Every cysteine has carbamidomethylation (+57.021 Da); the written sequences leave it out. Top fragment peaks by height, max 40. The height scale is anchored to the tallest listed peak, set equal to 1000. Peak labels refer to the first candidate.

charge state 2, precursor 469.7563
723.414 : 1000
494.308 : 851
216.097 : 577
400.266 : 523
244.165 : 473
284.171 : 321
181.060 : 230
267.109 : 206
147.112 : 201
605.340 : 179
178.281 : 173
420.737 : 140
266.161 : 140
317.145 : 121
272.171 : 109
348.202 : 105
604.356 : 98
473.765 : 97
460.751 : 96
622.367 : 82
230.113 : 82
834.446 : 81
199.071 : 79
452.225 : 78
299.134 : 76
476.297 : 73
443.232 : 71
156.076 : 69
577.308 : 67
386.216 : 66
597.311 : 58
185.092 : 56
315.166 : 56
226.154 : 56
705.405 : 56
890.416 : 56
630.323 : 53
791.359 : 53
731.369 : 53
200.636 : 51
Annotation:
147.112 → y1 +K
284.171 → y2 +H
494.308 → y4 +PL
622.367 → y5 +Q
723.414 → y6 +T
216.097 → b2 +SQ
317.145 → b3 +T
266.161 → y2-H2O
476.297 → y4-H2O
605.340 → y5-NH3
705.405 → y6-H2O
834.446 → y7-NH3
199.071 → b2-NH3
299.134 → b3-H2O
460.751 → parent-H2O++
230.113 → internal QT
348.202 → internal PLH
Peptide matches:
1. SQTQPLHK - 99%
Modified residues: none; Elemental formula: C40H67N13O13; Monoisotopic mass: 937.4981 Da; Precursor error: -0.1 ppm; Protein match: RNA-binding protein 33 (RBM33, Q96EV2); Species: Homo sapiens; Observed mass: 937.498 Da; Order not shown by the fragments: S1-Q2, P5-L6

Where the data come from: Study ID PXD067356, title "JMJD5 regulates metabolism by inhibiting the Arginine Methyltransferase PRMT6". Species listed for the study: Homo sapiens and Mus musculus. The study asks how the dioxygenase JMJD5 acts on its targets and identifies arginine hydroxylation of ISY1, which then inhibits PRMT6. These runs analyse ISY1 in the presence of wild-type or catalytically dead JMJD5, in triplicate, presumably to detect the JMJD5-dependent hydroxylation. Recorded for this sample: genotype: JMJD5 catalytically dead mutant. The protease used was trypsin. Measured on Orbitrap Fusion Lumos (HCD).